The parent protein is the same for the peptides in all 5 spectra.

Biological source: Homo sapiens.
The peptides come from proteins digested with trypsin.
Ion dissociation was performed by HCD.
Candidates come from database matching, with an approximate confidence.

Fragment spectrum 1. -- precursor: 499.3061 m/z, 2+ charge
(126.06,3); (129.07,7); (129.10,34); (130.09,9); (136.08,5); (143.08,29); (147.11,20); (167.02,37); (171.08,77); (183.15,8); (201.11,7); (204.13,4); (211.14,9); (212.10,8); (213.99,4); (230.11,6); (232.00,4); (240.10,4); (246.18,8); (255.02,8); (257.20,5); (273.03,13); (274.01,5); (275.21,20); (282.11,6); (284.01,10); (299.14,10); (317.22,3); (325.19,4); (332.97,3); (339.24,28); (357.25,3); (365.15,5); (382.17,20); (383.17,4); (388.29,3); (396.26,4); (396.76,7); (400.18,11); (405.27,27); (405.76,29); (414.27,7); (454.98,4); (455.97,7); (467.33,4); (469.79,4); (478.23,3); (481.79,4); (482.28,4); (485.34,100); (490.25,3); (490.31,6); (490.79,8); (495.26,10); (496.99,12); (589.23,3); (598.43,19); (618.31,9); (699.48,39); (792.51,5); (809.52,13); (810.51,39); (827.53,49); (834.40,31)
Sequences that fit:
1. (+42.01)-QQTIPLKK (0.99)
Ions assigned: 485.34 (y4); 171.08 (b1); 827.53 (y7); 699.48 (y6); 810.51 (y7-17); 129.10 (y1-18); 405.76 (y7-17(2+)); 143.08 (a1); 339.24 (int(PLK)); 405.27 (y7-18(2+)); 382.17 (b3-18); 275.21 (y2); 147.11 (y1); 598.43 (y5); 809.52 (y7-18); 400.18 (b3); 495.26 (b4-18); 299.14 (b2); 130.09 (y1-17); 211.14 (int(IP)); 490.79 (p-17(2+)); 183.15 (int(IP-28)); 212.10 (int(QT-18)); 414.27 (y7(2+)); 282.11 (b2-17); 230.11 (int(QT)); 257.20 (y2-18); 467.33 (y4-18); 388.29 (y3)

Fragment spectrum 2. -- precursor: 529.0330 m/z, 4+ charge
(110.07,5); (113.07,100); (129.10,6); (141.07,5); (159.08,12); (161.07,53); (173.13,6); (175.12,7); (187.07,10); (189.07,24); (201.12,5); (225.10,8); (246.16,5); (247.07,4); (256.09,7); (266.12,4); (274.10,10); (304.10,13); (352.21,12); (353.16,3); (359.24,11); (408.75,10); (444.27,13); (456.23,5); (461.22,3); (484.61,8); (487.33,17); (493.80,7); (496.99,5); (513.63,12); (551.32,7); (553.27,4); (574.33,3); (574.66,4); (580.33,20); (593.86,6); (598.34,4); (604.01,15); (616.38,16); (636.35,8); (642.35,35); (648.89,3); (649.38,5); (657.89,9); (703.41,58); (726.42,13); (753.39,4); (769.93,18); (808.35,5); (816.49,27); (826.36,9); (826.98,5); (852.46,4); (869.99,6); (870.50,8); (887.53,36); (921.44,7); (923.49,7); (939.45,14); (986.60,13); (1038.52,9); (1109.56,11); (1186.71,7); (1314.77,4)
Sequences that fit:
1. GMDASLSHQSLVALSEKLAR (0.99)
Ions assigned: 703.41 (y6); 161.07 (a2); 887.53 (y8); 642.35 (y18(3+)); 816.49 (y7); 189.07 (b2); 580.33 (y16(3+)); 769.93 (y14(2+)); 487.33 (y4); 616.38 (y5); 604.01 (y17(3+)); 304.10 (b3); 444.27 (y8(2+)); 726.42 (y13(2+)); 986.60 (y9); 513.63 (y14(3+)); 159.08 (int(AS)); 352.21 (y6(2+)); 359.24 (y3); 408.75 (y7(2+)); 274.10 (int(DAS)); 187.07 (int(DA)); 657.89 (y12(2+)); 225.10 (int(SH)); 484.61 (y13(3+)); 870.50 (y8-17); 175.12 (y1); 1186.71 (y11); 493.80 (y9(2+)); 256.09 (int(DAS-18)); 551.32 (y15(3+)); 869.99 (y16(2+)); 593.86 (y11(2+)); 173.13 (int(SL-28)); 201.12 (int(SL)); 246.16 (y2); 649.38 (y12-17(2+)); 141.07 (int(AS-18)); 110.07 (immonium H); 266.12 (int(HQ)); 1314.77 (y12); 247.07 (int(MD)); 353.16 (int(SHQ)); 648.89 (y12-18(2+))

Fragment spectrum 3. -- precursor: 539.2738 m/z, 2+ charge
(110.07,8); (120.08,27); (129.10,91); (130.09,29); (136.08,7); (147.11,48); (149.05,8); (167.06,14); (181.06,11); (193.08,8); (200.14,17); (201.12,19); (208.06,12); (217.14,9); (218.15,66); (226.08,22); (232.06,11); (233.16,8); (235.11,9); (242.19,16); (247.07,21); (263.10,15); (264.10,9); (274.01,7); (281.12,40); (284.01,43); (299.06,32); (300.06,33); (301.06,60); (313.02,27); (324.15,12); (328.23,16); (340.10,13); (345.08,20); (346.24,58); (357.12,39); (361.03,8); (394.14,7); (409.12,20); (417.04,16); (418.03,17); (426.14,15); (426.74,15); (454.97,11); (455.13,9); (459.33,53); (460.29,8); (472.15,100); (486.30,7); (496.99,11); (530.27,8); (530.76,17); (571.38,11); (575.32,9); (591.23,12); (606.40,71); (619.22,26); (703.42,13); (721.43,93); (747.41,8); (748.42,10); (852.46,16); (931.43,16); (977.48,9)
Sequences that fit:
1. (-17.03)-QNMDFLKAK (0.99)
Ions assigned: 472.15 (b4); 721.43 (y6); 129.10 (y1-18); 606.40 (y5); 218.15 (y2); 346.24 (y3); 459.33 (y4); 147.11 (y1); 357.12 (b3); 130.09 (y1-17); 120.08 (immonium F); 619.22 (b5); 226.08 (b2); 247.07 (int(MD)); 201.12 (y2-17); 530.76 (p-17(2+)); 200.14 (y2-18); 328.23 (y3-18); 852.46 (y7); 931.43 (b8); 242.19 (int(LK)); 426.74 (y7(2+)); 263.10 (int(DF)); 703.42 (y6-18); 340.10 (b3-17); 591.23 (a5); 235.11 (int(DF-28)); 455.13 (b4-17); 530.27 (p-18(2+)); 460.29 (int(FLKA)); 394.14 (int(MDF))

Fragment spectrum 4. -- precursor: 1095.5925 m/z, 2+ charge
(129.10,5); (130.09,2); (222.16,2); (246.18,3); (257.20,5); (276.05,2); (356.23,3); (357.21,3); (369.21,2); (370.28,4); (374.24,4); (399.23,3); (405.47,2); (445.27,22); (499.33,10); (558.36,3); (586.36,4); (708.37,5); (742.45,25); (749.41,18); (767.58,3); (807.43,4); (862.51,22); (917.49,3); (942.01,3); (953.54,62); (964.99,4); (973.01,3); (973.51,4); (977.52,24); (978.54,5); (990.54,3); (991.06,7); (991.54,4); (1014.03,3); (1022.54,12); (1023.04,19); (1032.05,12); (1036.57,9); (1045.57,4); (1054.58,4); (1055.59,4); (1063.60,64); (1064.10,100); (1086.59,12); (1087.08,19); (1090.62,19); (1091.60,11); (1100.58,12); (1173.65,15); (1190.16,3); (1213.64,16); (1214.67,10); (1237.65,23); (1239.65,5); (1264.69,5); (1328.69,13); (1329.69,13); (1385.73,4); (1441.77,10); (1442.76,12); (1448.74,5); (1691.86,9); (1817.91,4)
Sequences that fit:
1. KKLESYLDLM(+15.99)PNPSLAQVK (0.99)
Ions assigned: 1064.10 (p-64(2+) M+1); 1063.60 (p-64(2+)); 953.54 (y9); 742.45 (y7); 977.52 (b8); 1237.65 (b10); 862.51 (b7); 445.27 (y4); 1023.04 (y18-17(2+)); 1090.62 (b9); 1087.08 (p-17(2+)); 749.41 (b6); 1213.64 (y11); 1173.65 (b10-64); 1329.69 (y12 M+1); 1328.69 (y12); 1022.54 (b18(2+)); 1086.59 (p-18(2+)); 1100.58 (y10); 1442.76 (y13 M+1); 499.33 (b4); 1441.77 (y13); 1691.86 (y15); 129.10 (y1-18); 1264.69 (y12-64); 1448.74 (b12); 257.20 (b2); 973.51 (b17(2+) M+1); 586.36 (b5); 370.28 (b3); 374.24 (y3); 1014.03 (b18-17(2+)); 558.36 (y5); 973.01 (b17(2+)); 357.21 (y3-17); 246.18 (y2); 356.23 (y3-18); 130.09 (y1-17); 369.21 (int(PSLA))

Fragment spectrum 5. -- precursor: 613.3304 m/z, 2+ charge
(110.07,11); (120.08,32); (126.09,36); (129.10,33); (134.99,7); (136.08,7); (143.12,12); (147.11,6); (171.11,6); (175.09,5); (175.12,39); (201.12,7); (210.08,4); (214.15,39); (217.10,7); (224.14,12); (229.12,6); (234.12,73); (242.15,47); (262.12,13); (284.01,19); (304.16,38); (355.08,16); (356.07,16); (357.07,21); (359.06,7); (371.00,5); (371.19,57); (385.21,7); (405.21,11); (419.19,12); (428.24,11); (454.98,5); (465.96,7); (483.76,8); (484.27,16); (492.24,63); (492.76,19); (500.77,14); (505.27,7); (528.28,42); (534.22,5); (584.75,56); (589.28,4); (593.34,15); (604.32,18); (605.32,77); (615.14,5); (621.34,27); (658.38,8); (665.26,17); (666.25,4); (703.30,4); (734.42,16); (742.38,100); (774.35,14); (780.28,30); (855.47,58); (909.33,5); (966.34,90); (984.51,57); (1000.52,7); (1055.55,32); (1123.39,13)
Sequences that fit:
1. (+42.01)-KAELHLSTER (0.99)
Ions assigned: 742.38 (y6); 605.32 (y5); 492.24 (y4); 855.47 (y7); 984.51 (y8); 371.19 (b3); 242.15 (b2); 528.28 (y9(2+)); 175.12 (y1); 214.15 (a2); 304.16 (y2); 1055.55 (y9); 621.34 (b5); 492.76 (y8(2+)); 604.32 (p-18(2+)); 734.42 (b6); 593.34 (a5); 224.14 (b2-18); 143.12 (a1); 110.07 (immonium H); 405.21 (y3); 428.24 (y7(2+)); 483.76 (y8-18(2+)); 201.12 (int(LS)); 171.11 (b1)

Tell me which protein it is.
HAUS augmin-like complex subunit 1 (HAUS1, Q96CS2).

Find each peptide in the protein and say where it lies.
KAELHLSTER (163-172), QNMDFLKAK (180-188), GMDASLSHQSLVALSEKLAR (207-226), QQTIPLKK (229-236), KKLESYLDLMPNPSLAQVK (236-254).

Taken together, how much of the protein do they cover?
Coverage = 65/278 residues = 23%.